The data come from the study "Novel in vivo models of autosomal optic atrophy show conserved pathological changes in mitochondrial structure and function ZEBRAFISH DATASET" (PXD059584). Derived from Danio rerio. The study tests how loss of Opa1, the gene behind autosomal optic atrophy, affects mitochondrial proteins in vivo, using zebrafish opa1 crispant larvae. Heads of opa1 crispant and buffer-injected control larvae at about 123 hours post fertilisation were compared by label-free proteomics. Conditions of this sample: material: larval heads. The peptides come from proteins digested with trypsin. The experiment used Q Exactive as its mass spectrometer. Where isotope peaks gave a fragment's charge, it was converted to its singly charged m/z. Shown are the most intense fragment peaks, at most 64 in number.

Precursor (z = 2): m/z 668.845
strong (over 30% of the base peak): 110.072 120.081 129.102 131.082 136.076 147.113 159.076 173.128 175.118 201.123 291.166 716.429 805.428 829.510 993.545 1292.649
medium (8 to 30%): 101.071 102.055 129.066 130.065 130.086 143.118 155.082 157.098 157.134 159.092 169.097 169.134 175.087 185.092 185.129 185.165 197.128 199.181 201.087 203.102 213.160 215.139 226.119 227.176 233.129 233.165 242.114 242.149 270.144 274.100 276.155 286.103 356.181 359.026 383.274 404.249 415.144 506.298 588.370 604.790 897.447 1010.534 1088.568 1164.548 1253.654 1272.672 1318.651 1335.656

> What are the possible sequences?
- SADSM(ox)LQALLGSK: high

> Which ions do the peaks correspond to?
101.071 [Imm-Q] | 129.102 [y(1)-H2O] | 130.086 [y(1)-NH3] | 131.082 [a(2)] | 147.113 [y(1)] | 159.076 [b(2)] | 274.100 [b(3)] | 291.166 [y(3)] | 404.249 [y(4)] | 588.370 [y(6)] | 716.429 [y(7)] | 829.510 [y(8)]

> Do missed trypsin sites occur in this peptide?
None.

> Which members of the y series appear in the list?
y1, y3, y4, y6, y7 and y8.

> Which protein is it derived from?
Troponin I type 2B (skeletal, fast), Tandem duplicate 2 (tnni2b.2, Q6DHP2), residues 114 to 126.